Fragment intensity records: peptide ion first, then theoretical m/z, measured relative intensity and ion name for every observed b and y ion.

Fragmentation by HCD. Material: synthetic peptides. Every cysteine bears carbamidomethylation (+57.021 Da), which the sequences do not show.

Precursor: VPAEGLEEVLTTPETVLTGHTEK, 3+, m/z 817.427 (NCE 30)
  1211.627; 100 = y11+
  606.317; 82 = y11++
  825.399; 66 = b8+
  924.467; 53 = b9+
  785.415; 38 = y7+
  985.531; 32 = y9+
  1037.539; 28 = b20++
  1037.551; 28 = b10+
  147.113; 27 = y1+
  197.128; 19 = b2+
  672.331; 18 = y6+
  571.283; 18 = y5+
  1114.574; 16 = y10+
  656.841; 15 = y12++
  884.484; 15 = y8+
  397.208; 14 = b4+
  696.356; 12 = b7+
  268.166; 8 = b3+

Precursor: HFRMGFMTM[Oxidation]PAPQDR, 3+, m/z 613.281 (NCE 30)
  683.347; 100 = y6+
  515.257; 38 = y4+
  578.248; 30 = b9++
  504.731; 21 = b8++
  586.294; 19 = y5+
  175.119; 19 = y1+
  454.207; 11 = b7++
  342.177; 11 = y6++
  777.355; 10 = y13++
  907.407; 9 = b7+
  1155.490; 8 = b9+
  850.889; 7 = y14++
  258.132; 7 = y4++
  830.383; 6 = y7+
  931.430; 5 = y8+
  388.687; 5 = b6++
  1008.454; 5 = b8+
  776.366; 5 = b6+
  415.695; 2 = y7++
  285.135; 2 = b2+
  466.219; 1 = y8++

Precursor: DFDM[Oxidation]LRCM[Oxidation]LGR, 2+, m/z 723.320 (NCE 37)
  175.119; 100 = y1+
  263.103; 58 = b2+
  378.130; 53 = b3+
  232.140; 32 = y2+
  345.224; 22 = y3+
  652.291; 19 = y5+
  492.260; 12 = y4+
  534.759; 10 = y8++
  461.241; 10 = y7++
  665.807; 5 = y10++
  525.165; 5 = b4+

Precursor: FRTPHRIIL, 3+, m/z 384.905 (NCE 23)
  511.306; 100 = b8++
  454.764; 57 = b7++
  398.222; 41 = b6++
  132.102; 28 = y1+
  514.371; 20 = y4+
  651.430; 13 = y5+
  405.224; 10 = b3+
  320.172; 8 = b5++
  245.186; 7 = y2+
  374.745; 7 = y6++
  304.177; 6 = b2+
  503.319; 4 = y8++

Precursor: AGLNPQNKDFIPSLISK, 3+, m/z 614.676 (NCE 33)
  644.398; 100 = y6+
  322.703; 23 = y6++
  234.145; 22 = y2+
  743.917; 21 = y13++
  1085.537; 15 = b10+
  347.229; 13 = y3+
  242.150; 12 = b3+
  547.345; 11 = y5+
  938.469; 10 = b9+
  356.193; 10 = b4+
  757.482; 7 = y7+
  147.113; 7 = y1+
  460.313; 7 = y4+
  1019.577; 5 = y9+
  800.938; 5 = y14++
  469.738; 4 = b9++
  129.066; 3 = b2+
  904.550; 3 = y8+
  1261.715; 3 = y11+
  543.272; 2 = b10++
  695.347; 2 = b7+
  885.991; 2 = y16++
  1198.621; 2 = b11+
  1147.672; 2 = y10+
  581.304; 1 = b6+
  631.361; 1 = y11++
  453.246; 1 = b5+
  823.442; 1 = b8+
  857.480; 1 = y15++
  379.245; 1 = y7++
  574.340; 1 = y10++

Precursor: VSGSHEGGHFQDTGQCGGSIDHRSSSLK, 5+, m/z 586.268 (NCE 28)
  622.323; 100 = y12++
  702.338; 70 = y13++
  698.797; 44 = b14++
  407.730; 37 = y7++
  762.827; 37 = b15++
  593.812; 33 = y11++
  619.763; 23 = b12++
  670.287; 21 = b13++
  565.302; 15 = y10++
  147.113; 11 = y1+
  562.249; 11 = b11++
  468.561; 11 = y13+++
  814.453; 10 = y7+
  465.244; 7 = y8++
  521.786; 7 = y9++
  187.108; 7 = b2+
  848.365; 7 = b9+
  597.263; 5 = b6+
  929.480; 4 = y8+
  794.878; 4 = y15++
  995.433; 4 = b10+
  415.218; 4 = y12+++
  711.306; 3 = b8+
  396.211; 3 = y11+++
  508.887; 3 = b15+++
  424.686; 3 = b9++
  468.220; 3 = b5+
  677.394; 3 = y6+
  447.194; 3 = b13+++
  654.284; 3 = b7+
  511.248; 2 = y14+++
  413.511; 2 = b12+++
  347.229; 2 = y3+
  377.204; 2 = y10+++
  1123.492; 2 = b11+
  498.220; 2 = b10++
  466.201; 2 = b14+++
  766.368; 2 = y14++
  260.197; 2 = y2+
  895.400; 1 = y25+++
  521.293; 1 = y5+

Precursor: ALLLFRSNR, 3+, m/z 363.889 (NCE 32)
  453.269; 100 = y7++
  396.727; 36 = y6++
  509.811; 19 = y8++
  175.119; 14 = y1+
  340.185; 12 = y5++
  185.128; 11 = b2+
  376.194; 10 = y3+
  289.162; 2 = y2+
  266.651; 2 = y4++
  679.363; 1 = y5+
  792.448; 1 = y6+
  298.213; 1 = b3+

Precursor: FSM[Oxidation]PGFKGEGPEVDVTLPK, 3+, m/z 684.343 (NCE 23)
  835.443; 100 = y16++
  382.143; 13 = b3+
  908.961; 8 = y17++
  244.166; 7 = y2+
  499.282; 5 = y9++
  952.477; 4 = y18++
  235.108; 4 = b2+
  640.784; 3 = b12++
  672.393; 3 = y6+
  786.917; 3 = y15++
  771.461; 3 = y7+
  904.432; 1 = b17++
  557.366; 1 = y5+
  997.445; 1 = b9+
  527.793; 1 = y10++
  758.406; 1 = y14++
  747.832; 1 = b14++
  620.825; 1 = y12++

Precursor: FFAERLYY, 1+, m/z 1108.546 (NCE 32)
  651.325; 100 = b5+
  614.330; 74 = y4+
  295.144; 47 = b2+
  927.472; 45 = b7+
  366.181; 42 = b3+
  764.409; 22 = b6+
  495.224; 21 = b4+
  814.409; 12 = y6+
  743.372; 7 = y5+
  961.478; 5 = y7+
  345.145; 5 = y2+

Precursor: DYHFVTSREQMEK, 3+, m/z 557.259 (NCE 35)
  627.811; 100 = y10++
  147.113; 90 = y1+
  416.156; 81 = b3+
  696.340; 49 = y11++
  554.277; 48 = y9++
  632.291; 40 = b10++
  279.098; 23 = b2+
  1008.478; 21 = y8+
  504.743; 17 = y8++
  276.155; 15 = y2+
  563.225; 15 = b4+
  1107.546; 11 = y9+
  762.333; 10 = b12++
  1254.615; 9 = y10+
  407.196; 8 = y3+
  907.430; 6 = y7+
  568.262; 6 = b9++
  662.293; 6 = b5+
  1263.575; 4 = b10+

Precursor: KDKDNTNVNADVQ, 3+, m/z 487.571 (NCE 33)
  147.076; 100 = y1+
  608.284; 50 = b11++
  515.252; 12 = b9++
  458.230; 9 = b8++
  246.145; 9 = y2+
  550.770; 9 = b10++
  609.291; 8 = y11++
  915.453; 8 = b8+
  408.696; 5 = b7++
  1215.560; 5 = b11+
  816.385; 5 = b7+
  244.129; 4 = b2+
  657.818; 4 = b12++
  601.294; 3 = b5+
  702.342; 2 = b6+
  372.224; 2 = b3+
  432.209; 1 = y4+
  1217.576; 1 = y11+
  1029.496; 1 = b9+
  351.674; 1 = b6++